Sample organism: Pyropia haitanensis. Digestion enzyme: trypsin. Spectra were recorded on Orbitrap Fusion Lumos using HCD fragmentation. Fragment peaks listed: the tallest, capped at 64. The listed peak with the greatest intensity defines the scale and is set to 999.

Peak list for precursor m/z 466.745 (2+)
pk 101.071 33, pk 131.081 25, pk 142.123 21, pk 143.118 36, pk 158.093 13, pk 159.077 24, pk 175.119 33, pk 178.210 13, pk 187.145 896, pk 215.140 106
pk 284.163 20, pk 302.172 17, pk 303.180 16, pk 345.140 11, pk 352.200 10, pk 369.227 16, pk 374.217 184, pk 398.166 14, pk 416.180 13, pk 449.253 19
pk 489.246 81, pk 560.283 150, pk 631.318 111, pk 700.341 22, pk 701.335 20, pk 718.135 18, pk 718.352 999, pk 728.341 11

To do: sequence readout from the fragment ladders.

Taking the precursor at m/z 466.745 with its charge of 2+, we get a neutral mass of 931.475 Da.

Starting from water plus a proton (19.018), the y series reads from the C-terminus:
y1 175.119: +156.101 = R
y ion 303.180: +128.061 = possibly Q, or A + G
y ion 374.217: +71.037 = A
y ion 489.246: +115.029 = D
y ion 560.283: +71.037 = A
y ion 631.318: +71.035 = A
y ion 718.352: +87.034 = S
Subtracting the last y ion from MH+: 214.13 = possibly L/I + T

b series, read from the N-terminus, beginning at a proton (1.007):
b2 215.140: +214.133 = possibly L/I + T
b3 302.172: +87.032 = S

The steps fix [gap 214.133]SAADA[gap 128.061]R, where a mass stands for residues that they leave open.

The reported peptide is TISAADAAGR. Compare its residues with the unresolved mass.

214.133: TI, 214.132 by calculation
128.061: AG, 128.059 by calculation
The peptide's calculated mass is 931.472 Da.

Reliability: 99%
What each peak is: int. SA-CO 131.081, y1-NH3 158.093, int. SA 159.077, y1 175.119, a2 187.145, b2 215.140, b3-H2O 284.163, b3 302.172, y3 303.180, int. SAAD 345.140, y4 374.217, y5 489.246, y6 560.283, y7 631.318, y8-H2O 700.341, y8 718.352